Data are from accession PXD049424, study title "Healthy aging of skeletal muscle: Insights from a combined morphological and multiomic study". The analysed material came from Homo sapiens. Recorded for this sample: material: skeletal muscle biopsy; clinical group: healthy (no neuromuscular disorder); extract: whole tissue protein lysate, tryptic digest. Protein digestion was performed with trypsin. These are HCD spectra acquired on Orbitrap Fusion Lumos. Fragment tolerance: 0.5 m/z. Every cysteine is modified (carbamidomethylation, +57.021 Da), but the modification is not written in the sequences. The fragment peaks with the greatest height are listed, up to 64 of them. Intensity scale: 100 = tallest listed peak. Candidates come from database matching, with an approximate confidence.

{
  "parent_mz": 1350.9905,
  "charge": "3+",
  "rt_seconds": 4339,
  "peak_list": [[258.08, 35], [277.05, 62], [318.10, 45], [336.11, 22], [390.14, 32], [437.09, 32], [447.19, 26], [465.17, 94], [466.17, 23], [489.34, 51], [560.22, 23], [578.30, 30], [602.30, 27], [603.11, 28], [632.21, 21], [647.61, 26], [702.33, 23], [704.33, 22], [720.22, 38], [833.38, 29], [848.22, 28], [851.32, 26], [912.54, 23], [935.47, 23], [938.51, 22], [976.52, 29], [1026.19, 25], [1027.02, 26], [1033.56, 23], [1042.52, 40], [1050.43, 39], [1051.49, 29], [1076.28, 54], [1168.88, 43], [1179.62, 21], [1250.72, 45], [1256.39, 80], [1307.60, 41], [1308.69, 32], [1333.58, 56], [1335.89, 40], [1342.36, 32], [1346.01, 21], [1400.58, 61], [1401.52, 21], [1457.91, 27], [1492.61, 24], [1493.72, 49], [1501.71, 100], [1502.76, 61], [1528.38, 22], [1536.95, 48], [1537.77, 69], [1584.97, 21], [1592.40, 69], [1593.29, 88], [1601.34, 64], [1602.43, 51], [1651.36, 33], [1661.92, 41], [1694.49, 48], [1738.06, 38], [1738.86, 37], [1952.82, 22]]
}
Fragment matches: 489.34 y4; 602.30 y5 +L; 1179.62 y10; 1307.60 y11 +Q; 976.52 y17(2+); 1026.19 y18(2+) +V; 1168.88 y21(2+) +SVV; 1335.89 y24(2+) +GNY; 1400.58 y25(2+) +E; 1457.91 y26(2+) +D; 336.11 b3 +STF; 465.17 b4 +E; 578.30 b5 +I; 851.32 b8 +SSV; 1601.34 b30(2+); 1952.82 b36(2+); 258.08 y2-NH3; 318.10 b3-H2O; 447.19 b4-H2O; 560.22 b5-H2O; 833.38 b8-H2O or y7-NH3; 1033.56 y9-NH3 or b10-NH3; 1536.95 y28(2+) or b29(2+); 466.17 b4 13C
Leading candidate: STFEISSVQASDEGNYSVVVENSEGKQEAEFTLTIQK
Probability: 0.90
Other candidates: none
Modified residues: none | Theoretical neutral mass: 4049.9229 Da | Precursor error: +6.6 ppm | Matched intensity: 35% | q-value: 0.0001 | Protein's organism: Homo sapiens | Observed mass: 4049.950 Da